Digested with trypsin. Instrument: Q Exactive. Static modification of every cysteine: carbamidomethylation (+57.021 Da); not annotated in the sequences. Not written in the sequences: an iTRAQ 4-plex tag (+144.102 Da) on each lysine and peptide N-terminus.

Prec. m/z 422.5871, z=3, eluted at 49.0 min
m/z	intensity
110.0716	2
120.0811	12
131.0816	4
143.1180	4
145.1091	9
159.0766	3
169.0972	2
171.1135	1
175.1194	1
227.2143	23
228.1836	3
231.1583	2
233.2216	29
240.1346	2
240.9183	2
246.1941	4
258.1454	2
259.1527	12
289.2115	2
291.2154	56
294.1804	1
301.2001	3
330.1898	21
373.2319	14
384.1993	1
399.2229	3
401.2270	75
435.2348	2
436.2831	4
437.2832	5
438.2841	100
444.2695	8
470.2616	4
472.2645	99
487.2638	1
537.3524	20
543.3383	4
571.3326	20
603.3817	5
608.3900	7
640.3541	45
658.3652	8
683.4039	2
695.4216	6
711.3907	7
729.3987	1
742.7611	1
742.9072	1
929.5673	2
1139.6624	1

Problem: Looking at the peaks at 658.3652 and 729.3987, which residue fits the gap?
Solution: gap=71.0335; residue=alanine (A); residue mass=71.0371

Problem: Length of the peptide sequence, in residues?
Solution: 10 amino acid residues.

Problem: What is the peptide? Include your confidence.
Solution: NAAAVSAVFK
Chance of being right: 99%

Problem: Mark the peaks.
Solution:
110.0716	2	?
120.0811	12	immonium F
131.0816	4	internal SA-28
143.1180	4	internal AV-28
145.1091	9	cleaved tag
159.0766	3	internal SA
169.0972	2	?
171.1135	1	internal AV
175.1194	1	?
227.2143	23	?
228.1836	3	?
231.1583	2	a1
233.2216	29	?
240.1346	2	internal AVS-18
240.9183	2	?
246.1941	4	?
258.1454	2	internal AVS
259.1527	12	b1
289.2115	2	?
291.2154	56	y1
294.1804	1	?
301.2001	3	?
330.1898	21	b2
373.2319	14	a3
384.1993	1	b3-17
399.2229	3	?
401.2270	75	b3
435.2348	2	?
436.2831	4	?
437.2832	5	?
438.2841	100	y2
444.2695	8	a4
470.2616	4	?
472.2645	99	b4
487.2638	1	?
537.3524	20	y3
543.3383	4	a5
571.3326	20	b5
603.3817	5	?
608.3900	7	y4
640.3541	45	b6-18
658.3652	8	b6
683.4039	2	?
695.4216	6	y5
711.3907	7	b7-18
729.3987	1	b7
742.7611	1	?
742.9072	1	?
929.5673	2	?
1139.6624	1	?

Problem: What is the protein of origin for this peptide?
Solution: Uncharacterized conserved protein (WHOF_00524, A0AB74EG37), residues 2 to 11 (other genes whose proteins hold it: 2).

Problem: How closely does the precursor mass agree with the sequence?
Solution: The theoretical m/z is 422.5867, which gives an error of +0.9 ppm.